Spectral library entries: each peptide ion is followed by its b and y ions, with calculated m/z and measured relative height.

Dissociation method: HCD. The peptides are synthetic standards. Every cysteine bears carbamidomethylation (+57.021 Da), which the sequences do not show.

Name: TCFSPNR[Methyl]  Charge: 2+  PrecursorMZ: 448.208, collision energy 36
mz:189.135 int:40 (y1)
mz:262.086 int:25 (b2)
mz:303.178 int:3 (y2)
mz:400.230 int:35 (y3)
mz:487.262 int:62 (y4)
mz:634.331 int:100 (y5)
mz:794.361 int:7 (y6)

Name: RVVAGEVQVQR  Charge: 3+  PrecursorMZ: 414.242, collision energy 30
mz:175.119 int:26 (y1)
mz:201.627 int:2 (y3²⁺)
mz:242.156 int:1 (b5²⁺)
mz:256.177 int:2 (b2)
mz:303.178 int:19 (y2)
mz:306.677 int:2 (b6²⁺)
mz:315.190 int:2 (y5²⁺)
mz:355.245 int:14 (b3)
mz:402.246 int:51 (y3)
mz:408.222 int:8 (y7²⁺)
mz:426.282 int:16 (b4)
mz:483.304 int:30 (b5)
mz:530.305 int:62 (y4)
mz:612.346 int:100 (b6)
mz:629.373 int:11 (y5)
mz:711.415 int:11 (b7)
mz:815.437 int:1 (y7)
mz:839.473 int:4 (b8)

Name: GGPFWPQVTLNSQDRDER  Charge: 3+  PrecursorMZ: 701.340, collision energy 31
mz:175.119 int:4 (y1)
mz:212.103 int:7 (b3)
mz:304.162 int:20 (y2)
mz:359.171 int:5 (b4)
mz:545.251 int:11 (b5)
mz:575.290 int:3 (y4)
mz:617.295 int:2 (y10²⁺)
mz:666.829 int:2 (y11²⁺)
mz:730.858 int:4 (y12²⁺)
mz:770.362 int:2 (b7)
mz:779.384 int:100 (y13²⁺)
mz:872.424 int:19 (y14²⁺)
mz:945.958 int:5 (y15²⁺)

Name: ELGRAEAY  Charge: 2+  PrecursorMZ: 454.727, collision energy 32
mz:182.081 int:100 (y1)
mz:253.118 int:19 (y2)
mz:456.257 int:4 (b4)
mz:527.294 int:7 (b5)
mz:609.299 int:2 (y5)
mz:656.336 int:29 (b6)
mz:666.321 int:73 (y6)
mz:727.373 int:18 (b7)
mz:779.405 int:8 (y7)

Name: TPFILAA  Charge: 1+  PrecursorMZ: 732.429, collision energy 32
mz:161.092 int:2 (y2)
mz:199.108 int:15 (b2)
mz:274.176 int:3 (y3)
mz:346.176 int:100 (b3)
mz:459.260 int:56 (b4)
mz:572.344 int:16 (b5)
mz:631.381 int:1 (y6)
mz:643.381 int:5 (b6)

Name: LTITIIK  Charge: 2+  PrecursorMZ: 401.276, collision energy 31
mz:147.113 int:27 (y1)
mz:215.139 int:68 (b2)
mz:260.197 int:60 (y2)
mz:328.223 int:20 (b3)
mz:373.281 int:24 (y3)
mz:429.271 int:17 (b4)
mz:474.329 int:55 (y4)
mz:542.355 int:3 (b5)
mz:587.413 int:100 (y5)
mz:688.460 int:100 (y6)

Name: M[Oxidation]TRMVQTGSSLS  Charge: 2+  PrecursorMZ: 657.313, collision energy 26
mz:219.134 int:62 (y2)
mz:306.166 int:14 (y3)
mz:393.198 int:10 (y4)
mz:432.707 int:10 (b7²⁺)
mz:450.219 int:14 (y5)
mz:461.218 int:29 (b8²⁺)
mz:504.734 int:43 (b9²⁺)
mz:536.232 int:5 (b4)
mz:548.250 int:62 (b10²⁺)
mz:551.267 int:48 (y6)
mz:604.792 int:33 (b11²⁺)
mz:635.300 int:33 (b5)
mz:679.326 int:10 (y7)
mz:763.359 int:86 (b6)
mz:864.407 int:48 (b7)
mz:921.428 int:33 (b8)
mz:1008.460 int:62 (b9)
mz:1095.492 int:100 (b10)

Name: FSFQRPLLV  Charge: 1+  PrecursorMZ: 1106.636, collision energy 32
mz:231.170 int:4 (y2)
mz:235.108 int:7 (b2)
mz:382.176 int:4 (b3)
mz:441.307 int:29 (y4)
mz:510.235 int:11 (b4)
mz:597.408 int:6 (y5)
mz:666.336 int:100 (b5)
mz:725.467 int:5 (y6)
mz:763.389 int:2 (b6)
mz:872.535 int:3 (y7)
mz:876.473 int:8 (b7)
mz:959.567 int:3 (y8)
mz:989.557 int:30 (b8)

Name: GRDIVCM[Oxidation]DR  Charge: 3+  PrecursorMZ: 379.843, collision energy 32
mz:175.119 int:34 (y1)
mz:214.130 int:5 (b2)
mz:290.146 int:17 (y2)
mz:299.110 int:6 (y4²⁺)
mz:329.157 int:100 (b3)
mz:437.181 int:20 (y3)
mz:442.241 int:100 (b4)
mz:541.309 int:23 (b5)
mz:597.212 int:38 (y4)
mz:696.280 int:2 (y5)
mz:701.340 int:2 (b6)

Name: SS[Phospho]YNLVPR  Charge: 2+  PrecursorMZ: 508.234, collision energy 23
mz:175.119 int:6 (y1)
mz:272.172 int:67 (y2)
mz:299.687 int:2 (y5²⁺)
mz:371.240 int:45 (y3)
mz:381.219 int:11 (y6²⁺)
mz:418.101 int:8 (b3)
mz:484.324 int:27 (y4)
mz:532.144 int:4 (b4)
mz:598.367 int:100 (y5)
mz:645.228 int:15 (b5)
mz:761.430 int:9 (y6)

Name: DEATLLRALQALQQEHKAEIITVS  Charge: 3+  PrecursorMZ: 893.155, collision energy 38
mz:106.050 int:7 (y1)
mz:205.118 int:37 (y2)
mz:245.077 int:100 (b2)
mz:306.166 int:5 (y3)
mz:316.114 int:35 (b3)
mz:400.219 int:6 (b7²⁺)
mz:417.162 int:22 (b4)
mz:435.738 int:10 (b8²⁺)
mz:492.280 int:6 (b9²⁺)
mz:530.246 int:7 (b5)
mz:556.309 int:15 (b10²⁺)
mz:591.828 int:21 (b11²⁺)
mz:799.431 int:17 (b7)
mz:870.468 int:25 (b8)
mz:909.479 int:22 (b16²⁺)
mz:973.526 int:61 (b17²⁺)
mz:983.552 int:41 (b9)
mz:1009.045 int:37 (b18²⁺)
mz:1073.566 int:84 (b19²⁺)
mz:1111.611 int:28 (b10)
mz:1130.108 int:36 (b20²⁺)
mz:1182.648 int:48 (b11)
mz:1186.650 int:9 (b21²⁺)
mz:1295.732 int:26 (b12)
mz:1423.790 int:12 (b13)

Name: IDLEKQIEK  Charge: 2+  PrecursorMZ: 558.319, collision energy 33
mz:147.113 int:100 (y1)
mz:229.118 int:69 (b2)
mz:276.155 int:25 (y2)
mz:342.202 int:15 (b3)
mz:387.721 int:7 (y6²⁺)
mz:389.239 int:18 (y3)
mz:444.263 int:60 (y7²⁺)
mz:501.777 int:78 (y8²⁺)
mz:517.298 int:29 (y4)
mz:645.393 int:58 (y5)
mz:727.398 int:44 (b6)
mz:774.436 int:69 (y6)
mz:840.483 int:18 (b7)
mz:887.520 int:60 (y7)
mz:969.525 int:16 (b8)
mz:1002.547 int:76 (y8)

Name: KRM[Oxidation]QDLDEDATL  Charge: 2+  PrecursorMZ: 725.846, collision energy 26
mz:233.150 int:31 (y2)
mz:304.187 int:3 (y3)
mz:452.221 int:11 (b7²⁺)
mz:516.743 int:11 (b8²⁺)
mz:548.256 int:3 (y5)
mz:574.256 int:71 (b9²⁺)
mz:609.775 int:83 (b10²⁺)
mz:660.298 int:100 (b11²⁺)
mz:675.324 int:11 (b5)
mz:776.367 int:3 (y7)
mz:788.408 int:9 (b6)
mz:903.435 int:17 (b7)
mz:1032.478 int:9 (b8)
mz:1147.505 int:11 (b9)
mz:1218.542 int:23 (b10)

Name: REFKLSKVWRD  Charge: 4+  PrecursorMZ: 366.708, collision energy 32
mz:286.151 int:64 (b2)
mz:288.150 int:2 (y4²⁺)
mz:290.146 int:14 (y2)
mz:330.203 int:2 (b8³⁺)
mz:337.703 int:8 (b5²⁺)
mz:352.198 int:15 (y5²⁺)
mz:381.219 int:4 (b6²⁺)
mz:393.561 int:3 (y9³⁺)
mz:395.714 int:21 (y6²⁺)
mz:433.219 int:28 (b3)
mz:445.266 int:12 (b7²⁺)
mz:452.256 int:16 (y7²⁺)
mz:476.225 int:100 (y3)
mz:516.303 int:6 (y8²⁺)
mz:561.314 int:23 (b4)
mz:575.294 int:61 (y4)
mz:674.398 int:5 (b5)
mz:703.389 int:12 (y5)
mz:761.430 int:4 (b6)
mz:790.421 int:23 (y6)
mz:903.505 int:4 (y7)